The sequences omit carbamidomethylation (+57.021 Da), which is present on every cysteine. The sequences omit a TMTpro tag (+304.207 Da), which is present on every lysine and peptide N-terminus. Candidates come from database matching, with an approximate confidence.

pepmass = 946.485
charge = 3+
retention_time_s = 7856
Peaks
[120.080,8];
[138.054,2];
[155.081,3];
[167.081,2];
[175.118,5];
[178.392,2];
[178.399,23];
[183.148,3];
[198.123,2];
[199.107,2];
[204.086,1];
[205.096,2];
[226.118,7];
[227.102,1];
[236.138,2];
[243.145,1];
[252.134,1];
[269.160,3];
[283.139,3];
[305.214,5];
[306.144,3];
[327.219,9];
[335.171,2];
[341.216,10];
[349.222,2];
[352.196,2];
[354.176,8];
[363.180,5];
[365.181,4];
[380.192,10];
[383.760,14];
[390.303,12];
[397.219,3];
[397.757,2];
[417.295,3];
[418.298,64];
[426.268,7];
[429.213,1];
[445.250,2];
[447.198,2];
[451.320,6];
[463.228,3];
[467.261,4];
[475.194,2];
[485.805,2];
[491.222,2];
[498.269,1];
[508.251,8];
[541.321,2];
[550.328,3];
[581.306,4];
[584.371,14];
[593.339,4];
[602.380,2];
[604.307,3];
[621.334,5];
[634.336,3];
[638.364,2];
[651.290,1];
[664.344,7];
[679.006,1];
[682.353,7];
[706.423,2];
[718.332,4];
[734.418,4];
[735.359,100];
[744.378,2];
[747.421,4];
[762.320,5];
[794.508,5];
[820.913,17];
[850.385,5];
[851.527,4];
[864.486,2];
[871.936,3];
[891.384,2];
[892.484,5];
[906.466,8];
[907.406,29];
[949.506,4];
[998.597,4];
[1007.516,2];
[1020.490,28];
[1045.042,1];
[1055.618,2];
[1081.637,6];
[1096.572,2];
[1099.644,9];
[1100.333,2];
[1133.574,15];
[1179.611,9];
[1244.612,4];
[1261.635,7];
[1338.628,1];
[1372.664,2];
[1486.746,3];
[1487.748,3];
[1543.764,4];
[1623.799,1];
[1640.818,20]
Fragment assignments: 175.118 y1 +R, 363.180 y3 +GM, 735.359 y6 +PFQ, 850.385 y7 +D, 907.406 y8 +G, 1020.490 y9 +L, 1133.574 y10 +L, 1261.635 y11 +Q, 1486.746 y13 +PQ, 1543.764 y14 +G, 1640.818 y15 +P, 820.913 y15^2, 418.298 b1 +I, 682.353 b3 +PS[Phospho], 892.484 b5 +PI, 949.506 b6 +G, 1096.572 b7 +F, 718.332 y6-NH3, 1244.612 y11-NH3, 1372.664 y12-NH3, 1623.799 y15-NH3, 584.371 b3-H3PO4, 664.344 b3-H2O, 794.508 b5-H3PO4, 851.527 b6-H3PO4, 998.597 b7-H3PO4, 1099.644 b8-H3PO4, 1179.611 b8-H2O, 390.303 a1, 864.486 a5, 155.081 int PG, 198.123 int PQ-CO, 199.107 int TP, 205.096 int GF, 226.118 int PQ, 252.134 int PGP, 283.139 int GPQ, 306.144 int GFT, 354.176 int PQQ, 380.192 int PGPQ, 467.261 int PQQL, 475.194 int PS[Phospho]PI, 508.251 int PGPQQ, 621.334 int PGPQQL, 120.080 Imm-F, 305.214 cleaved tag, 1487.748 y13 iso1
Peptide candidates:
1. IPS[Phospho]PIGFTPGPQQLLGDPFQGMR - secure, 99%
Modifications: phosphorylation on S3 | Formula: C120[13C]7H199N30[15N]2O37PS | Cleavages seen: 16 of 22 | From protein: Eukaryotic translation initiation factor 4E transporter (EIF4ENIF1, Q9NRA8) | Species: Homo sapiens | Precursor neutral mass: 2836.433 Da

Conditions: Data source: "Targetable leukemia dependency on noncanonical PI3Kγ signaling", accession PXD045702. The sample derives from Homo sapiens. The sample: extract: phosphopeptide enrichment (Fe-NTA). Proteolysis: trypsin. Instrument: Orbitrap Fusion Lumos; fragmentation: HCD.